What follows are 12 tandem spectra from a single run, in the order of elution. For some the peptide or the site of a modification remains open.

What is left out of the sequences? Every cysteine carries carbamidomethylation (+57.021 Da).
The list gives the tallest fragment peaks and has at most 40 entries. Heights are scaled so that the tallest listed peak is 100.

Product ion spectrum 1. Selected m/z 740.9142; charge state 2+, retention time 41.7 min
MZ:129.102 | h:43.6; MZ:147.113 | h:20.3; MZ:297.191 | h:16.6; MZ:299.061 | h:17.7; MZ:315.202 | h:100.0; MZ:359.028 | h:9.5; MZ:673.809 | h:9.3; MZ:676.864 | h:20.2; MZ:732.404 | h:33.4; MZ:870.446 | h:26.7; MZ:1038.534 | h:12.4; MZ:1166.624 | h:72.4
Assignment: NLRDSVNAPAKPAK - 90%
Modified residues: none
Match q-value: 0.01
Neutral mass: 1479.814 Da
Residues whose order the peaks leave open: N1-A8, P9-A10, P12-A13
Identified fragments: y(1)-H2O = 129.102 | y(1) = 147.113 | y(3)-H2O = 297.191 | y(3) = 315.202 | parent-NH3²⁺ = 732.404 | b(8) = 870.446 | b(10) = 1038.534 | b(11) = 1166.624

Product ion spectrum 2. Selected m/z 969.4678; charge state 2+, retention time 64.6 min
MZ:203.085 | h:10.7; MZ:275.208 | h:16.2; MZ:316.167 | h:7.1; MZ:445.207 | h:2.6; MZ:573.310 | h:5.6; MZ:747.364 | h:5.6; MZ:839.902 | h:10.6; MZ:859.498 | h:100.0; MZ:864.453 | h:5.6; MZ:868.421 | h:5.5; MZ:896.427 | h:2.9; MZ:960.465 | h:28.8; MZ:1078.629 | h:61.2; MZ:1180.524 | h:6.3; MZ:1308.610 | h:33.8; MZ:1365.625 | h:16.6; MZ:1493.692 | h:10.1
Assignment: MALEGKDDNEMGTTAVKK - 90%
Modified residues: none
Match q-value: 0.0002
Neutral mass: 1936.921 Da
Residues whose order the peaks leave open: M1-A2, G5-K6, D7-V16
Identified fragments: b(2) = 203.085 | y(2) = 275.208 | b(3) = 316.167 | b(4) = 445.207 | y(14)²⁺ = 747.364 | y(16)²⁺ = 868.421 | b(17)²⁺ = 896.427 | parent-H2O²⁺ = 960.465 | y(12) = 1308.610

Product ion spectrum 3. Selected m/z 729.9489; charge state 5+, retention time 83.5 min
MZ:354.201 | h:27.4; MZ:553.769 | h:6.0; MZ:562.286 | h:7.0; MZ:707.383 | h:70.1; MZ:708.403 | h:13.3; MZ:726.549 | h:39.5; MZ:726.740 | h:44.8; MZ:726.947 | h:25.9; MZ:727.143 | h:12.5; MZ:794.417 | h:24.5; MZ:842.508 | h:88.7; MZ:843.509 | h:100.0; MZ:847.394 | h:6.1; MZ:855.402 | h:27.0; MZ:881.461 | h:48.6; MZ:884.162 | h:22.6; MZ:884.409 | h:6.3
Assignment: LDGGKGHNGGGGVDFFKPHETTNAEGNASSPHNLAR - 60%
Neutral mass: 3644.708 Da
Identified fragments: y(6)²⁺ = 354.201 | b(13)²⁺ = 553.769 | y(11)²⁺ = 562.286 | y(6) = 707.383 | parent-NH3⁵⁺ = 726.549 | y(7) = 794.417 | y(23)³⁺ = 847.394 | y(8) = 881.461

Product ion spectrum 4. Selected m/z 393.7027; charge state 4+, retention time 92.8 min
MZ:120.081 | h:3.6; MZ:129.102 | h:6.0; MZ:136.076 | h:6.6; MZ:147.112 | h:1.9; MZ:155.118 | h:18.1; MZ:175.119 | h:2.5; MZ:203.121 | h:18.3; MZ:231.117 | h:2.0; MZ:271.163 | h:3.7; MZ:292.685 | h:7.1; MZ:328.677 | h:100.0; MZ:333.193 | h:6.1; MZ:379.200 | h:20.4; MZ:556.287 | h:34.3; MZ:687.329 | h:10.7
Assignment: unassigned
Neutral mass: 1570.782 Da

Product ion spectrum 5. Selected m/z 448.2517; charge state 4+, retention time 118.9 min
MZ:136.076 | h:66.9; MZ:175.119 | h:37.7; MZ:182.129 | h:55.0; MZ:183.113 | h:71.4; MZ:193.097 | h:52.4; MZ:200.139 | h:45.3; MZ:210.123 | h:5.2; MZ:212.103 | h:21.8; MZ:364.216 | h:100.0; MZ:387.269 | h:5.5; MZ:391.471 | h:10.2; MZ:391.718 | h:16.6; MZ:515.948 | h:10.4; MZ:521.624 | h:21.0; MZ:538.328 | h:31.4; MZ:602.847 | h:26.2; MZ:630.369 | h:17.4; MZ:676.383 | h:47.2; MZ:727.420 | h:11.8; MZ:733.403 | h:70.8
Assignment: QVPNFELRPNAHVLR - 98%
Modified residues: none
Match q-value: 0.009
Neutral mass: 1788.978 Da
Residues whose order the peaks leave open: Q1-V2, L7-H12, V13-L14
Identified fragments: y(1) = 175.119 | a(2) = 200.139 | b(2)-H2O = 210.123 | internal PN = 212.103 | y(3) = 387.269 | y(13)⁴⁺ = 391.471 | y(13)³⁺ = 521.624 | y(9)²⁺ = 538.328 | y(10)²⁺ = 602.847 | y(11)²⁺ = 676.383 | y(12)²⁺ = 733.403

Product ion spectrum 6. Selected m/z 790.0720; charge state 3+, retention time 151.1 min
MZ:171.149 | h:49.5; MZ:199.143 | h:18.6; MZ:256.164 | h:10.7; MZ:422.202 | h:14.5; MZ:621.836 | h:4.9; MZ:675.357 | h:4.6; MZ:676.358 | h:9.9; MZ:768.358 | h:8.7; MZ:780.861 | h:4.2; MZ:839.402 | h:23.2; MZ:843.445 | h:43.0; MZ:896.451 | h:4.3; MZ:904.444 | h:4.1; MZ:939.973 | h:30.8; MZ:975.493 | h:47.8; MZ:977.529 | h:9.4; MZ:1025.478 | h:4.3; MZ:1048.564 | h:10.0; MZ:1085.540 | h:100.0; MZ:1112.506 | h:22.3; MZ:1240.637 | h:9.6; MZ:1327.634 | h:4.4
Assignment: VVGYASSSLFDRKDPFNPVNR - 90%
Modified residues: none
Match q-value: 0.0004
Neutral mass: 2367.194 Da
Residues whose order the peaks leave open: S7-D11, R12-D14, P15-R21
Identified fragments: a(2) = 171.149 | b(2) = 199.143 | b(3) = 256.164 | y(10)²⁺ = 621.836 | y(7) = 843.445 | y(15)²⁺ = 896.451 | y(16)²⁺ = 939.973 | y(17)²⁺ = 975.493 | y(19)²⁺ = 1085.540

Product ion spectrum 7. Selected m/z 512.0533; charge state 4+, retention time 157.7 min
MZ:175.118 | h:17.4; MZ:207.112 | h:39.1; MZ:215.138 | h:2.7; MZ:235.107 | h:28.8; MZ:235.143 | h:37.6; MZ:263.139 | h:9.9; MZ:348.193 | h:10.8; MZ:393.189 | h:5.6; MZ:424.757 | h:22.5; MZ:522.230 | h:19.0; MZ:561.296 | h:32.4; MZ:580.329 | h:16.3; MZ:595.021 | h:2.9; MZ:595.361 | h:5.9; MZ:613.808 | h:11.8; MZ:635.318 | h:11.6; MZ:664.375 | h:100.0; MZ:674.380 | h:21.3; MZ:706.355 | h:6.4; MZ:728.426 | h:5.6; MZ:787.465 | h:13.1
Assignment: VYLTLKPAPVDTGIVFRR - 90%
Modified residues: none
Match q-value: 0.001
Neutral mass: 2044.184 Da
Residues whose order the peaks leave open: V1-Y2, L3-L5, P7-A8, P9-D11, T12-R17
Identified fragments: y(1) = 175.118 | internal LT = 215.138 | a(2) = 235.143 | b(2) = 263.139 | y(7)²⁺ = 424.757 | y(10)²⁺ = 580.329 | y(16)³⁺ = 595.021 | y(16)³⁺ M+1 = 595.361 | y(12)²⁺ = 664.375 | y(13)²⁺ = 728.426
Another precursor seems to contribute: FKRGPEDEPIGLALESMR, charge 4, m/z 512.02; its peaks: y(3) = 393.189 | y(4) = 522.230 | y(5) = 635.318 | y(6) = 706.355

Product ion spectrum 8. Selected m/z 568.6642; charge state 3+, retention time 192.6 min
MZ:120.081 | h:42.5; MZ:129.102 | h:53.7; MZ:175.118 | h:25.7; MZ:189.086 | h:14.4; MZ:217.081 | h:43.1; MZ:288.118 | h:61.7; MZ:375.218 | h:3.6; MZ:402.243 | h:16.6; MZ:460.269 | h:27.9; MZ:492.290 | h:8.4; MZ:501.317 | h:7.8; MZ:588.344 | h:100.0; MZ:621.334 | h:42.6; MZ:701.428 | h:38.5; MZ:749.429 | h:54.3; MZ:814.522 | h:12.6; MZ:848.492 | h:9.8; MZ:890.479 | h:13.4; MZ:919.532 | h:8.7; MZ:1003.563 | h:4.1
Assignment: SKFGLSAAQLLSVVQR - 45%; SKFGLSAAQLISVVQR - 45%
Leucine and isoleucine cannot be told apart here.
Neutral mass: 1702.971 Da
Identified fragments under the best match: imm F = 120.081 | y(1) = 175.118 | y(3) = 402.243 | y(4) = 501.317 | y(5) = 588.344 | y(6) = 701.428 | y(7) = 814.522 | b(9) = 890.479 | b(10) = 1003.563

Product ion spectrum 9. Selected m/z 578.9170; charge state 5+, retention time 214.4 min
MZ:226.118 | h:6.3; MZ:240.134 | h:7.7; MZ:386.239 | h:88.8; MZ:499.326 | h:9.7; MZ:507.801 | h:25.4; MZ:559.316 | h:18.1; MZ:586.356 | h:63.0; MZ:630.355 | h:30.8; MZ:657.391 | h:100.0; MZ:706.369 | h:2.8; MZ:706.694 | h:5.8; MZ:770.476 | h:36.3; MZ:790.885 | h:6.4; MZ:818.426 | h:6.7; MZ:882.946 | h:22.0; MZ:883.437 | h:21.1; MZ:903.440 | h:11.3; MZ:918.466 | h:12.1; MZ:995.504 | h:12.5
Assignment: AIAEKIEAGKAYNFEEAATLLASLPAAK - 90%
Modified residues: none
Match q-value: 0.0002
Neutral mass: 2889.549 Da
Residues whose order the peaks leave open: A1-E15, A18-L20, P25-K28
Identified fragments: internal PAA = 240.134 | y(4) = 386.239 | y(5) = 499.326 | y(6) = 586.356 | y(7) = 657.391 | y(8) = 770.476 | b(15)²⁺ = 818.426 | b(16)²⁺ = 882.946 | b(17)²⁺ = 918.466 | b(19)-H2O²⁺ = 995.504

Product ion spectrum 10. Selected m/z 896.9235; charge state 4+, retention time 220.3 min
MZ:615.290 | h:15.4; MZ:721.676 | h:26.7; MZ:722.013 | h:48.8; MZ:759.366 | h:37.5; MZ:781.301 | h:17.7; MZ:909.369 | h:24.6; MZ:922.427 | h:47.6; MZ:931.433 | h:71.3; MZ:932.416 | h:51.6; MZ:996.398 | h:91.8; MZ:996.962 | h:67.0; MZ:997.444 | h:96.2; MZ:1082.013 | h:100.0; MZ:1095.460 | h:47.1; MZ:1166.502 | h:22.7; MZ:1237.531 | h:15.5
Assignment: AAFEHAQAHQQLANWSAMLGLAAAVSQDDTM(ox)QR at M+1 - 90%
Modified residues: oxidation on M31
Neutral mass: 3583.665 Da (M+1 peak)
Residues whose order the peaks leave open: A1-N14, W15-A17, L19-G20, L21-A22, D28-R33
Identified fragments: b(20)³⁺ = 721.676 | b(20)³⁺ M+1 = 722.013 | b(14)²⁺ = 759.366 | y(6) = 781.301 | y(7) = 909.369 | b(17)-H2O²⁺ = 922.427 | b(17)²⁺ = 931.433 | y(18)-NH3²⁺ = 932.416 | y(8) = 996.398 | b(18)²⁺ = 996.962 | b(20)²⁺ = 1082.013 | y(9) = 1095.460 | y(10) = 1166.502 | y(11) = 1237.531

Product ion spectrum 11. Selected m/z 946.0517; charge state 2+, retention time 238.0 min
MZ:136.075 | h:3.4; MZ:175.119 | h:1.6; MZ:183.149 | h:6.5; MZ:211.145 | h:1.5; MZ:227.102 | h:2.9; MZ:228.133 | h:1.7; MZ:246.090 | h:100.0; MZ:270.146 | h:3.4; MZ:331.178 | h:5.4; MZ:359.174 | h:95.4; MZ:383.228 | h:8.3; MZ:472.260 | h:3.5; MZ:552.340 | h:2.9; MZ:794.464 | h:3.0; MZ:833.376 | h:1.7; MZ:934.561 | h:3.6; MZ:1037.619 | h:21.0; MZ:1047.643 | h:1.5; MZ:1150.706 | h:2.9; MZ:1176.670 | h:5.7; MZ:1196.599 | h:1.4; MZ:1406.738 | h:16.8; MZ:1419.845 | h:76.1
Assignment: MNIIPTAIPEVLIIEPK - 90%
Modified residues: none
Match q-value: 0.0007
Neutral mass: 1890.089 Da
Residues whose order the peaks leave open: M1-N2, P5-A7, P9-K17
Identified fragments: internal IP-CO = 183.149 | internal IP = 211.145 | internal PE = 227.102 | internal NI = 228.133 | b(2) = 246.090 | internal PTA = 270.146 | a(3) = 331.178 | b(3) = 359.174 | internal IPTA = 383.228 | b(4) = 472.260 | internal PEVLI = 552.340 | y(9) = 1037.619 | y(10) = 1150.706 | y(13) = 1419.845

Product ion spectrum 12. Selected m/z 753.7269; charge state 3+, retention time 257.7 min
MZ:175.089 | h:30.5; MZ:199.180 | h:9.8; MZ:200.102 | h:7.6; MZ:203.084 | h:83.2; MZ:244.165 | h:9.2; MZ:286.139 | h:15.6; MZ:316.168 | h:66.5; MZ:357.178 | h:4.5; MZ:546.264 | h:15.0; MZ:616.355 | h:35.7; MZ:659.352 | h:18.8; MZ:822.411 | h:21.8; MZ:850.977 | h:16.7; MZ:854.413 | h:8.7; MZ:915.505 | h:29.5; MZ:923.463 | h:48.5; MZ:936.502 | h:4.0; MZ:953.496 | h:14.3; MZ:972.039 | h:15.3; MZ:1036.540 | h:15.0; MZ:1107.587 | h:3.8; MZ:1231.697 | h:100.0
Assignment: LGSPEGELAVAQAITYLACAPK - 65%; LGSPEGELAVAQAITYIACAPK - 25%
Leucine and isoleucine cannot be told apart here.
Neutral mass: 2258.159 Da
Identified fragments under the best match: y(2) = 244.165 | y(5) = 546.264 | y(6) = 659.352 | y(7) = 822.411 | b(9) = 854.413 | y(8) = 923.463 | b(10) = 953.496 | y(9) = 1036.540 | y(10) = 1107.587

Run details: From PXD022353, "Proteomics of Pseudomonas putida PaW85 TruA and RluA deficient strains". Taxonomy: Pseudomonas putida KT2440. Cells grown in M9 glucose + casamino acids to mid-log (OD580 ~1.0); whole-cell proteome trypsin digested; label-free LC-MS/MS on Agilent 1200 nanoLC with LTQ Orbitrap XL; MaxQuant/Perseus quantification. Sample conditions: strain: PaW85 (KT2440 isogenic); material: whole cells; genotype: wild type; medium: M9 glucose + casamino acids; time: mid-log phase. Proteins were subjected to digestion with trypsin. The mass spectrometer was LTQ Orbitrap XL.